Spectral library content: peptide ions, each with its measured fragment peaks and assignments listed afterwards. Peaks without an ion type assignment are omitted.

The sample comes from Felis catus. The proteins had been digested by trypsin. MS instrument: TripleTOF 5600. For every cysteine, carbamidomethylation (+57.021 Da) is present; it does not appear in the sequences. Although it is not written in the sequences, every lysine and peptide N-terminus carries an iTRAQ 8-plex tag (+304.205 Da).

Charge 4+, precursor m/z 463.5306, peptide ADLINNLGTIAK
201.121,0.040 int DL-CO
229.094,0.152 int NN
229.119,0.030 int DL
305.213,0.107 whole tag
376.244,0.189 b1
451.314,0.442 y1
491.275,1.000 b2
522.353,0.375 y2
576.366,0.075 a3
604.359,0.559 b3
635.446,0.035 y3
717.435,0.076 b4
775.513,0.026 y5-H2O
793.514,0.031 y5
831.498,0.076 b5
945.523,0.060 b6
ID confidence: 0.99